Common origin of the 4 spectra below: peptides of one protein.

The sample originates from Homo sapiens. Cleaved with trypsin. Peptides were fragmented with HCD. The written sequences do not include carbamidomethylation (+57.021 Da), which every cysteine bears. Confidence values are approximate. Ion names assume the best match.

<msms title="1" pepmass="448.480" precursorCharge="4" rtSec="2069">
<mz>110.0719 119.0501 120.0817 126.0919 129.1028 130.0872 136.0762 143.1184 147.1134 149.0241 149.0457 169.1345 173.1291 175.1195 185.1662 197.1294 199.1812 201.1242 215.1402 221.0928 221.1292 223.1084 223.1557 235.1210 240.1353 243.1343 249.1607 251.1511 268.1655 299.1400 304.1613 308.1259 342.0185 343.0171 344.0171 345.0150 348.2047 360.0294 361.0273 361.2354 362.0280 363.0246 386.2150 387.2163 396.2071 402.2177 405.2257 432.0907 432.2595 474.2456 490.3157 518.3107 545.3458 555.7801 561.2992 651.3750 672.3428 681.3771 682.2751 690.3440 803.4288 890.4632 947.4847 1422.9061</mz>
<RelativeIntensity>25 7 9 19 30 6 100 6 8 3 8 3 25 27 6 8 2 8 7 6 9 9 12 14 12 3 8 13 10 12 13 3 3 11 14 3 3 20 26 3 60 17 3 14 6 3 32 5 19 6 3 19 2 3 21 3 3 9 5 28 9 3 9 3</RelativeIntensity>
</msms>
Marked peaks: 136.0762 [Y immonium], 405.2257 [b3], 690.3440 [y5], 175.1195 [y1], 110.0719 [H immonium], 173.1291 [int. SL-CO], 561.2992 [y4], 518.3107 [b4], 432.2595 [y3], 235.1210 [int. PH], 387.2163 [b3-H2O], 251.1511 [int. HI], 304.1613 [y2], 223.1557 [int. HI-CO], 268.1655 [b2], 803.4288 [y6], 947.4847 [y8], 681.3771 [b5], 201.1242 [int. SL], 215.1402 [int. LE-CO], 474.2456 [y8++], 143.1184 [a1], 221.0928 [int. YG], 308.1259 [int. YGS], 243.1343 [int. LE], 402.2177 [y6++], 348.2047 [int. PHI], 672.3428 [y5-H2O], 890.4632 [y7], 490.3157 [a4], 555.7801 [y9++]
Candidates: {"[+42.0106]-KPHIYYGSLEEKER": 0.90}

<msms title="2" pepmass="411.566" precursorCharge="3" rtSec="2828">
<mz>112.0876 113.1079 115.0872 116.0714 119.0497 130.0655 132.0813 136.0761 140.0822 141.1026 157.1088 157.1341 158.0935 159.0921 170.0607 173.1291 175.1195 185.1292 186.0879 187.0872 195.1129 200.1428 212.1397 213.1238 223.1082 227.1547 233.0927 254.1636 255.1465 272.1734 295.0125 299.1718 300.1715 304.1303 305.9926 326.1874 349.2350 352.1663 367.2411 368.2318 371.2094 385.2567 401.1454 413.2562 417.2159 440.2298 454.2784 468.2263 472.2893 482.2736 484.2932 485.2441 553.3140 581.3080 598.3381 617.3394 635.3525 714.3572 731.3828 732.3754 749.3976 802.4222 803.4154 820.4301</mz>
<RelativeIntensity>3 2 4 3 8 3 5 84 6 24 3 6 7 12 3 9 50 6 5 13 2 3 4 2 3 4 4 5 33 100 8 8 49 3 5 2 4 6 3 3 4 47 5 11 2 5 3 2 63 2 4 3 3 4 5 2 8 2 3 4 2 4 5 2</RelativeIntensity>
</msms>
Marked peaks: 272.1734 [y2], 136.0761 [Y immonium], 472.2893 [y4], 175.1195 [y1], 300.1715 [b2], 385.2567 [y3], 255.1465 [y2-NH3], 159.0921 [W immonium], 413.2562 [b3], 299.1718 [int. IAN], 635.3525 [y5], 158.0935 [y1-NH3], 157.1341 [int. IA-CO], 185.1292 [int. IA], 254.1636 [y2-H2O], 186.0879 [int. AN], 598.3381 [b5], 371.2094 [int. WIA], 802.4222 [y7-H2O], 484.2932 [b4], 732.3754 [y6-NH3], 581.3080 [b5-NH3], 368.2318 [y3-NH3], 454.2784 [y4-H2O], 731.3828 [y6-H2O], 112.0876 [R-NH3 immonium], 157.1088 [y1-H2O], 749.3976 [y6], 617.3394 [y5-H2O], 820.4301 [y7]
Candidates: {"LWIANYSLPR": 0.99}

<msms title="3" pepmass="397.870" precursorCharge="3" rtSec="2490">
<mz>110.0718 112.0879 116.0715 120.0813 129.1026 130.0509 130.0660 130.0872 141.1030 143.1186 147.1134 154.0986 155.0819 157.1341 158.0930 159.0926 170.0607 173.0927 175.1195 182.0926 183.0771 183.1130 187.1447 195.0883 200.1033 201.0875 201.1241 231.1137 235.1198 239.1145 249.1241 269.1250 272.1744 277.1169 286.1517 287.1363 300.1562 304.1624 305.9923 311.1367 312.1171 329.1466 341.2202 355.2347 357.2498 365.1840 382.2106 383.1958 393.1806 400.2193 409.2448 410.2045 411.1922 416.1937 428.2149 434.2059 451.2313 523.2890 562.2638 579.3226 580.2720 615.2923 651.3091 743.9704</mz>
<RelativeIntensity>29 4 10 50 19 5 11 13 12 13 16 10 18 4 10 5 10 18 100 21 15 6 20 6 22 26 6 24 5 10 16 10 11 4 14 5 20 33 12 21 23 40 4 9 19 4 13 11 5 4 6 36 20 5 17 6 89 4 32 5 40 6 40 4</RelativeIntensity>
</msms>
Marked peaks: 175.1195 [y1], 451.2313 [y3], 120.0813 [F immonium], 651.3091 [y5], 329.1466 [b3], 580.2720 [y4], 410.2045 [b4-H2O], 304.1624 [y2], 562.2638 [y4-H2O], 201.0875 [int. AE], 312.1171 [b3-NH3], 200.1033 [b2], 311.1367 [b3-H2O], 182.0926 [b2-H2O], 300.1562 [int. AEV], 411.1922 [b4-NH3], 173.0927 [int. AE-CO], 428.2149 [b4], 249.1241 [int. EF-CO], 183.0771 [b2-NH3], 286.1517 [y2-H2O], 158.0930 [y1-NH3], 434.2059 [y3-NH3], 287.1363 [y2-NH3], 112.0879 [R-NH3 immonium], 400.2193 [a4], 523.2890 [b5-H2O], 277.1169 [int. EF]
Candidates: {"QAEVLAEFER": 0.90}

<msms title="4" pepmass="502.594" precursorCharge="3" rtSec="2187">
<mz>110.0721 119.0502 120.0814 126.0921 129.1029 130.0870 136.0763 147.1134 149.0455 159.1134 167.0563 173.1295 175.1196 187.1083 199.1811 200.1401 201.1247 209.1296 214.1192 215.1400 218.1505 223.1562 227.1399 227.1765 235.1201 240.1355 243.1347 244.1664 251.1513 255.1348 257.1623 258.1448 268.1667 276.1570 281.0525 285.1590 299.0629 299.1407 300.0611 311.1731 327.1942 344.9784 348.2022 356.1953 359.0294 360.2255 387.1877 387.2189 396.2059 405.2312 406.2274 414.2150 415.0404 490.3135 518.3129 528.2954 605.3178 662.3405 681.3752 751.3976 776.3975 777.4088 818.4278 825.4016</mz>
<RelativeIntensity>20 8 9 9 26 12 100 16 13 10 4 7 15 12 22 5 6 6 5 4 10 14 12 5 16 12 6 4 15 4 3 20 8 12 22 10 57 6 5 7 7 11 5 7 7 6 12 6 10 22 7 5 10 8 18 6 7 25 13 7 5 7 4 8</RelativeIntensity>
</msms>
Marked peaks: 136.0763 [Y immonium], 129.1029 [y1-H2O], 662.3405 [y6], 405.2312 [b3], 258.1448 [y2-H2O], 110.0721 [H immonium], 518.3129 [b4], 147.1134 [y1], 681.3752 [b5], 276.1570 [y2], 130.0870 [y1-NH3], 387.1877 [y3-H2O], 490.3135 [a4], 825.4016 [y7], 268.1667 [b2], 605.3178 [y5], 387.2189 [b3-H2O], 348.2022 [int. PHI], 414.2150 [b6-NH3++]
Candidates: {"[+42.0106]-KPHIYYGSLEEK": 0.98}

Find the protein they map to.
U4/U6 small nuclear ribonucleoprotein Prp4 (PRPF4, O43172).

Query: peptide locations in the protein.
KPHIYYGSLEEK (27-38), KPHIYYGSLEEKER (27-40), QAEVLAEFER (83-92), LWIANYSLPR (179-188).

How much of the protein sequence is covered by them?
7% of the sequence (34 out of 522 residues).